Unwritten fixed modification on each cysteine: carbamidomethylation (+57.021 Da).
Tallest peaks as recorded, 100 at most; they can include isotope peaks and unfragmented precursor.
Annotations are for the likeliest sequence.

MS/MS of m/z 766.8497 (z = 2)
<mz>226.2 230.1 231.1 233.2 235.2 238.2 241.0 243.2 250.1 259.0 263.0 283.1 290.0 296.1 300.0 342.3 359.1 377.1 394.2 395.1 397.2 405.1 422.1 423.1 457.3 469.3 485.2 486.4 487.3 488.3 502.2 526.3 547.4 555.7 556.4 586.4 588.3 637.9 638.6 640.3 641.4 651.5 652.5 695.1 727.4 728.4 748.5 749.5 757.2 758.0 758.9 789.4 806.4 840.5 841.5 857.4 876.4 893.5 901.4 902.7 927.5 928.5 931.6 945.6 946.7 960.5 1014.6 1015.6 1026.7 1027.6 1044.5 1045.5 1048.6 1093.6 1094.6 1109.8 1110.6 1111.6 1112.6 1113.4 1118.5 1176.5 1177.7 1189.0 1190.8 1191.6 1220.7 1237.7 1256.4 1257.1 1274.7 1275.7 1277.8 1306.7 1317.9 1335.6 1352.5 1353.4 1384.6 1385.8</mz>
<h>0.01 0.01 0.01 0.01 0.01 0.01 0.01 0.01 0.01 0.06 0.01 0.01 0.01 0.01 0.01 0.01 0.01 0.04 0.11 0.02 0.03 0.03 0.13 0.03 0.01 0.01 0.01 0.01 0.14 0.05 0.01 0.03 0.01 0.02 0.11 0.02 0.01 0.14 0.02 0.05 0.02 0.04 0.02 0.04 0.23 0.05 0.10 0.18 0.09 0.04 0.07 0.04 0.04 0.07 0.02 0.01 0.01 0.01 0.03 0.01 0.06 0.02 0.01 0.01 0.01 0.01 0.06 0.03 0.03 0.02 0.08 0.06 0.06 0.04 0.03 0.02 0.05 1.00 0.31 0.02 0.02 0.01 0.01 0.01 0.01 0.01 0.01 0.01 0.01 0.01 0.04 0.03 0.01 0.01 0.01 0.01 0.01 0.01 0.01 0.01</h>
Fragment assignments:
b3	259.0
a4	394.2
y3	397.2
b4-NH3	405.1
b4	422.1
b4 isotope	423.1
y4	526.3
y10 2+	556.4
y11 2+	637.9
y5	640.3
y5 isotope	641.4
y6	727.4
y6 isotope	728.4
b8-NH3	789.4
b8	806.4
y7	840.5
y7 isotope	841.5
y8	927.5
y8 isotope	928.5
y9	1014.6
y9 isotope	1015.6
y10-H2O	1093.6
y10	1111.6
y10 isotope	1112.6
y11	1274.7
y11 isotope	1275.7
Peptide call: SGNYPSSLSNETDR[+6.0201] [high, 99%]
PTMs: a heavy SILAC label on R14
Chemical formula: C55[13C]6H95N19O27
Calculated mass: 1531.6846 Da
Precursor mass error: +0.2 ppm
Protein match: LanC-like protein 2 (LANCL2, Q9NS86)
Organism: Homo sapiens
Neutral mass: 1531.685 Da

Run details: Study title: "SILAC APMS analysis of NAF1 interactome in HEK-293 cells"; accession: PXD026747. Species sampled: Homo sapiens. Affinity purification of GFP-tagged H/ACA RNP proteins (NAF1, NHP2, GAR1) from inducible HEK293 cells with SILAC labelling against control cells without the tagged protein. The aim is to map the interactome and the assembly intermediates of box H/ACA RNPs. Conditions of this sample: strain: Flp-In T-REx 293; material: cells; time: 3 h induction. Digestion enzyme: trypsin. Instrument | LTQ Orbitrap Elite. Low-resolution MS/MS; allow 0.5 m/z on fragment masses.